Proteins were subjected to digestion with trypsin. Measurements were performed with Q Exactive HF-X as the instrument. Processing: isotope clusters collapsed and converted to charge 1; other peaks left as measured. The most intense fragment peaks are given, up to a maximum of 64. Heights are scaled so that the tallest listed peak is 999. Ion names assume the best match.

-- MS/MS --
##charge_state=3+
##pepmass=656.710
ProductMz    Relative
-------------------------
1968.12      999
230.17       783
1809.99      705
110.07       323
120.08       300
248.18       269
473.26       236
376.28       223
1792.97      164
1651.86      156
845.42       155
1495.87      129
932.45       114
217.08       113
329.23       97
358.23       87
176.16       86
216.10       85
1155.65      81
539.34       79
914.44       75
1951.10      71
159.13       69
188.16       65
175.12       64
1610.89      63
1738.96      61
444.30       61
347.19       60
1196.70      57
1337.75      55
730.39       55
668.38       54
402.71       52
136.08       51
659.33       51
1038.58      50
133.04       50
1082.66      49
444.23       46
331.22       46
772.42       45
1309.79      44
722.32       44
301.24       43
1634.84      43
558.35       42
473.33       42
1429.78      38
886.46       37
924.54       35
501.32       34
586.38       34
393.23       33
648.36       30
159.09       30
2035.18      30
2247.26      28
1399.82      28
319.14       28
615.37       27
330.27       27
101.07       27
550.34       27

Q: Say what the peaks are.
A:
mz,ion
376.28,y1
539.34,y2
668.38,y3
1082.66,y5
1196.70,y6
1309.79,y7
1495.87,y8
1610.89,y9
358.23,b1
473.26,b2
659.33,b3
772.42,b4
886.46,b5
1429.78,b8
1968.12,precursor
101.07,Imm-Q
136.08,Imm-Y
159.09,Imm-W
230.17,intact tag

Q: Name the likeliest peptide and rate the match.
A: (+229.16)-QDWLNGK(+229.16)EYK(+229.16) - confident

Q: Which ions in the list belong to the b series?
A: b1, b2, b3, b4, b5 and b8.